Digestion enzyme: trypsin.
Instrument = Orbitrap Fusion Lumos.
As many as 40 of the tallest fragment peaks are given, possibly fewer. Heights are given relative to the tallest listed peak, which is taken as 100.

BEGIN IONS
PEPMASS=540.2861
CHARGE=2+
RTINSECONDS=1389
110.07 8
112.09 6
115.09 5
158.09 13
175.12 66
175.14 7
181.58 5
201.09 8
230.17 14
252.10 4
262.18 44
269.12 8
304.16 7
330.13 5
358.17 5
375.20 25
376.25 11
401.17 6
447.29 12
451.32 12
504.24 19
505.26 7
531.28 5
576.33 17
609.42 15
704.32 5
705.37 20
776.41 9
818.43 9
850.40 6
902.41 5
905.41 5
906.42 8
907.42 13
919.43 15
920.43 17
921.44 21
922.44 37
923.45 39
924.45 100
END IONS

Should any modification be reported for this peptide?
Reportable modification: yes; a TMTpro tag on the N-terminus.

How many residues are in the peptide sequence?
Peptide length = 7 residues.

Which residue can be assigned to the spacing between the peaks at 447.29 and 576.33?
The difference is 129.04, which corresponds to glutamate (E), residue mass 129.04.

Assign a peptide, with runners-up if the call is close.
[TMTpro]-AAEEAER [0.99]

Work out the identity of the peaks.
- immonium R-NH3, 112.09
- y1-NH3, 158.09
- y1, 175.12
- y2, 304.16
- internal AEE, 330.13
- y3-NH3, 358.17
- y3, 375.20
- b1, 376.25
- internal AEEA, 401.17
- b2, 447.29
- y4, 504.24
- prec-H2O++, 531.28
- b3, 576.33
- y6, 704.32
- b4, 705.37
- b5, 776.41

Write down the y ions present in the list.
y1, y2, y3, y4 and y6.

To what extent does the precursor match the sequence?
Referenced to the computed m/z of 540.2862, the error is -0.3 ppm.

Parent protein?
Hepatocyte growth factor-regulated tyrosine kinase substrate (Hgs, Q99LI8), residues 496 to 502; the same sequence is also encoded elsewhere (other genes: 1).